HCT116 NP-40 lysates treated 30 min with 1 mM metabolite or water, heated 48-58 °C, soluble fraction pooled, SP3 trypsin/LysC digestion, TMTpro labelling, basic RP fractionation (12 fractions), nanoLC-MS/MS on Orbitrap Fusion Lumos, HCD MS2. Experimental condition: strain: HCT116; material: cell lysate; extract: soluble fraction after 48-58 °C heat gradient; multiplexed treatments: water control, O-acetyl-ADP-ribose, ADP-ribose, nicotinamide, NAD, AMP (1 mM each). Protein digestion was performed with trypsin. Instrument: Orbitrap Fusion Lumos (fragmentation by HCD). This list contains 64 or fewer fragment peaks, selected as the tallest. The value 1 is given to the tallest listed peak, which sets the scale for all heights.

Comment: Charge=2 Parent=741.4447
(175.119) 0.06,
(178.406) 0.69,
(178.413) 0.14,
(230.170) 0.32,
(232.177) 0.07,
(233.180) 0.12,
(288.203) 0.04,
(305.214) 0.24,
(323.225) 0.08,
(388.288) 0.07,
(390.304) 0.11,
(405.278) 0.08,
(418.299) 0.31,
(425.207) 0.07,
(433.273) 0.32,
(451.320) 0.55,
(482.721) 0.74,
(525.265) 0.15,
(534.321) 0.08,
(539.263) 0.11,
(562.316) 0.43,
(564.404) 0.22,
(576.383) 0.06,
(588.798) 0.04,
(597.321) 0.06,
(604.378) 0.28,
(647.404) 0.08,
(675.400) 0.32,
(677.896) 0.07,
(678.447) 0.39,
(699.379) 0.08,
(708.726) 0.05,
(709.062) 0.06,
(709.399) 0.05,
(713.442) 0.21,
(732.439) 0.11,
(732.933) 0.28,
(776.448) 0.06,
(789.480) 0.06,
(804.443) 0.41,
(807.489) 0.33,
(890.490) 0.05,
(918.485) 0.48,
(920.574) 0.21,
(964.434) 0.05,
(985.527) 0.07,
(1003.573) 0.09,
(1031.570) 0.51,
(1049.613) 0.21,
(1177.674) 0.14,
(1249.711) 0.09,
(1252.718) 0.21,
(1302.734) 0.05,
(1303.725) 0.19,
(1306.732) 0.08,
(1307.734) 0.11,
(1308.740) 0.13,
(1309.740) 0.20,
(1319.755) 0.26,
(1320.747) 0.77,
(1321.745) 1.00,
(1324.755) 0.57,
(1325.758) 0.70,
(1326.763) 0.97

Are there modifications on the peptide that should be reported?
Yes, modified as follows: a TMTpro tag on the N-terminus and a TMTpro tag on K7.

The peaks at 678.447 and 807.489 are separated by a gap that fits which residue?
It works out to 129.042, which fits glutamate (E) (residue mass 129.043).

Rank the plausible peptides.
[TMTpro]-QEIENLK[TMTpro] (90%) / [TMTpro]-QELENLK[TMTpro] (10%)
The sequence fits with Ile and with Leu.

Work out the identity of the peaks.
451.320 y(1) | 1031.570 b(6) | 918.485 b(5) | 562.316 b(2) | 804.443 b(4) | 678.447 y(3) | 807.489 y(4) | 675.400 b(3) | 433.273 b(1) | 732.933 prec-17^2 | 305.214 tag ion | 564.404 y(2) | 920.574 y(5) | 1049.613 y(6) | 732.439 prec-18^2 | 1003.573 a(6) | 405.278 a(1) | 534.321 a(2) | 647.404 a(3) | 776.448 a(4) | 789.480 y(4)-18 | 890.490 a(5)

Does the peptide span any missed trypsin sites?
No missed cleavages.

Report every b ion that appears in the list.
b1, b2, b3, b4, b5 and b6.

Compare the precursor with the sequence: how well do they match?
The calculated m/z comes out at 741.4446, for an error of +0.1 ppm.

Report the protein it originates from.
Coiled-coil domain-containing protein 93 (CCDC93, Q567U6), residues 416 to 422; number of other genes with the same peptide: 3.